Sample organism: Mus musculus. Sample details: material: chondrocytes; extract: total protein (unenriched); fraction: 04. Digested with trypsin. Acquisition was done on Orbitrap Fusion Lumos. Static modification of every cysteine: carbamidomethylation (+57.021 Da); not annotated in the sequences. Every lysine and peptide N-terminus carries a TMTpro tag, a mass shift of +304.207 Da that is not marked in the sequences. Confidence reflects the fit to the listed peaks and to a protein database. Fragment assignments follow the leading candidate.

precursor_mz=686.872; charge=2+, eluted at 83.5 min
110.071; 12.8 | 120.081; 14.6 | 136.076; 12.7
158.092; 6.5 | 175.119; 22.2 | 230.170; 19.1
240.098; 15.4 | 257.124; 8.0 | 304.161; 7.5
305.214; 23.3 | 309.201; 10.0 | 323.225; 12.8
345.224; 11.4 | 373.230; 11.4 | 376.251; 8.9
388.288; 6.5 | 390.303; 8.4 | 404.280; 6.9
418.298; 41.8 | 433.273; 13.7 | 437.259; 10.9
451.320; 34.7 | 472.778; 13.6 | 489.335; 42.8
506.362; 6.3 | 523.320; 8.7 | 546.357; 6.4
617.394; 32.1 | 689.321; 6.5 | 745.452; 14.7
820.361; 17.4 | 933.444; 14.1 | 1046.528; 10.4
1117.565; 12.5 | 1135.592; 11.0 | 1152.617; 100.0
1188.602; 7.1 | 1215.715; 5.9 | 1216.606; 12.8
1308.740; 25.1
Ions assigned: 175.119 -> y1 +R, 376.251 -> b1 +A, 523.320 -> b2 +F, 158.092 -> y1-NH3, 120.081 -> imm F, 305.214 -> tag ion
Candidate sequences:
- AFWQTM(+15.99)IR | strong, 90%
Modifications: oxidation on M6 | Elemental formula: C57[13C]7H98N14[15N]2O15S | Theoretical neutral mass: 1371.7294 Da | Intensity explained: 13% | Backbone bonds with an ion: 3 of 7 | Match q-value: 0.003 | Residues whose order the peaks leave open: W3-I7
Likely also present: LAQQQAALLMQQEER (3+), giving 304.161 -> y2, 489.335 -> b2, 617.394 -> b3, 689.321 -> y5, 745.452 -> b4, 820.361 -> y6, 933.444 -> y7, 1046.528 -> y8, 1117.565 -> y9, 1188.602 -> y10